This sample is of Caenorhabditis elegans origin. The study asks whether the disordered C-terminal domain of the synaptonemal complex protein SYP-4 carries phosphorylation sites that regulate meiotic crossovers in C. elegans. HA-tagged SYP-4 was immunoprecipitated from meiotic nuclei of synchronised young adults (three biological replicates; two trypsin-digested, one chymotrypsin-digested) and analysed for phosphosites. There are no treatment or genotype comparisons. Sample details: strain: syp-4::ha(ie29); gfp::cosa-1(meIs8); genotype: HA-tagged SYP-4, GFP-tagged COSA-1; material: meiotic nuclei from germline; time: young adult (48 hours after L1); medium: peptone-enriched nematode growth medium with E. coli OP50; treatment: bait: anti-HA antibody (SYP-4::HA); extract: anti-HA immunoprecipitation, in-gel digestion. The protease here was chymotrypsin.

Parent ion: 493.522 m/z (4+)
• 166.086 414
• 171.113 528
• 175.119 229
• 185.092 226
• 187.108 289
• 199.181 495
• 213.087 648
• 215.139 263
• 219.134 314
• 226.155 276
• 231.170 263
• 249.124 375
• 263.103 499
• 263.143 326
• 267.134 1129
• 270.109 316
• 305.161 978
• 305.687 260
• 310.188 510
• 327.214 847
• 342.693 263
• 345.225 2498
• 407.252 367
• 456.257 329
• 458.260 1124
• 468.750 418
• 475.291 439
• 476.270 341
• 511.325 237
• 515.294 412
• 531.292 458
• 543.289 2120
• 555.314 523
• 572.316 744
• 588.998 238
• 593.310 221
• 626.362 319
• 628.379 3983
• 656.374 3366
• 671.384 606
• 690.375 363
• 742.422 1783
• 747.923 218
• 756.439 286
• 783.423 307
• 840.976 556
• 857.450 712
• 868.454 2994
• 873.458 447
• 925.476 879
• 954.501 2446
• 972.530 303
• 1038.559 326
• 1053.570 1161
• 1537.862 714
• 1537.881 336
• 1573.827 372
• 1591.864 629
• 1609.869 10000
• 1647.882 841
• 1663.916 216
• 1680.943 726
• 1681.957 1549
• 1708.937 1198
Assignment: GIRESLPDGIKRATDVML, 0.99
PTMs: none | Intensity explained: 55% | Bonds covered: 11 of 17 | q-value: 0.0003 | Species: Caenorhabditis elegans | Residues whose order the peaks leave open: G1-I2, P7-D8, K11-T14, M17-L18
Ion assignments: b2+ (171.113), internal PD-CO (185.092), internal PD (213.087), y2+ (263.143), internal PDG (270.109), b3-NH3+ (310.188), b3+ (327.214), b4+ (456.257), y8-H2O++ (458.260), y9-NH3++ (515.294), b5+ (543.289), a6+ (628.379), b6+ (656.374), b14++ (747.923), b8+ (868.454), b9+ (925.476), b10+ (1038.559), b15-H2O+ (1591.864), b15+ (1609.869), a16+ (1680.943), b16+ (1708.937)